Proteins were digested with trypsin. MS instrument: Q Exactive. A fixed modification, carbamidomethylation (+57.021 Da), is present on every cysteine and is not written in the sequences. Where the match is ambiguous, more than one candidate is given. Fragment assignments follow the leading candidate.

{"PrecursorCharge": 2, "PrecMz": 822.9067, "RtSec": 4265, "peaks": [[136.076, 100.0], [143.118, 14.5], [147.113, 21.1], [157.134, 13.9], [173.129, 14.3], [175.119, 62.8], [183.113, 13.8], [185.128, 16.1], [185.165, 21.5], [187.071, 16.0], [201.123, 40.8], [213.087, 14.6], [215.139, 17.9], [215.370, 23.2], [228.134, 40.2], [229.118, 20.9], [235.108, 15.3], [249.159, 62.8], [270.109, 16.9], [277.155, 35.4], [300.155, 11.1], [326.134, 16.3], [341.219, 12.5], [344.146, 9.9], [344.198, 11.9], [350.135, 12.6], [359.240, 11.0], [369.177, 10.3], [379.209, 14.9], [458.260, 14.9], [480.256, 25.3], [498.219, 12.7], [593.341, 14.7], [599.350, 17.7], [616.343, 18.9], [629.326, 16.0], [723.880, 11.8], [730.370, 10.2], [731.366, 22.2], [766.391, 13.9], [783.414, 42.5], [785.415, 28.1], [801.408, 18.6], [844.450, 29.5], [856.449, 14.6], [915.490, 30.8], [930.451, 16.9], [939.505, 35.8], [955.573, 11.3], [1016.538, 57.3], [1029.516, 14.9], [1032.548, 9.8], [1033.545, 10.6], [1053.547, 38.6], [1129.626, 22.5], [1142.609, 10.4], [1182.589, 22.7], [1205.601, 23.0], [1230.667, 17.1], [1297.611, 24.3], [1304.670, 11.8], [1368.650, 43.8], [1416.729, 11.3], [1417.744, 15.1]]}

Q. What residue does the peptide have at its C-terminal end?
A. R = arginine.

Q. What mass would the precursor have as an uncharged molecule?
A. With 1.00728 as the proton mass, (m/z − 1.00728) × 2 = 1643.799 Da.

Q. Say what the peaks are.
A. 175.119 y1 +R | 379.209 y3 +GF | 480.256 y4 +T | 593.341 y5 +L | 783.414 y6 +W(kyn) | 939.505 y8 +GV | 1053.547 y9 +N | 1182.589 y10 +E | 1297.611 y11 +D | 1368.650 y12 +A | 277.155 b2 +IY | 766.391 y6-NH3 | 249.159 a2 | 350.135 int(YAD) | 136.076 Y immonium

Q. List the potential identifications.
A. IYADENGVW(kyn)LTGFR, probability 90%